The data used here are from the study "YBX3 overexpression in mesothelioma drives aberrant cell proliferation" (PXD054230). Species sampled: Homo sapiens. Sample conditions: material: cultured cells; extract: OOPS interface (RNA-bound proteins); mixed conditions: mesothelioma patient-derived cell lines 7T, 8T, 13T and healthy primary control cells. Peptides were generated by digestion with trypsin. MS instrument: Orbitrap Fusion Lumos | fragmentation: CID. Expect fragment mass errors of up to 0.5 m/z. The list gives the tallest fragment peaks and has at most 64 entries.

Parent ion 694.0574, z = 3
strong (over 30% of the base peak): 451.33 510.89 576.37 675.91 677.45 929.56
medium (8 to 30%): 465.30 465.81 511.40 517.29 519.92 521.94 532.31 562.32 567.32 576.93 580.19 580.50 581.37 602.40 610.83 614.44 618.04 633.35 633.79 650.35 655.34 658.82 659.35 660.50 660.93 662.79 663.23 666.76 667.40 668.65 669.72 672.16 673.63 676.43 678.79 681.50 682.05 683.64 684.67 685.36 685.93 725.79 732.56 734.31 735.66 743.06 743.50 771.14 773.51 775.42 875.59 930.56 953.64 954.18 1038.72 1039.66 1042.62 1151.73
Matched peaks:
929.56 y8
576.37 b7++
465.30 y8++
930.56 y8 M+1
953.64 b14++
1151.73 b7
521.94 y9++
1042.62 y9
875.59 b5
517.29 y4
725.79 b10++
1038.72 b6
633.35 a3
Peptide call: [+304.2071]-ENLLTYLPDSLTQLR
Confidence in the match: 0.90
Mods: a TMTpro tag on the N-terminus; Mass error: -1.6 ppm; Share of listed intensity explained: 27%; Bond coverage: 6 of 14; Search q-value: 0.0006; Organism: Homo sapiens; Measured neutral mass: 2079.150 Da; Order taken from the database: E1-T5, P8-S10, T12-L14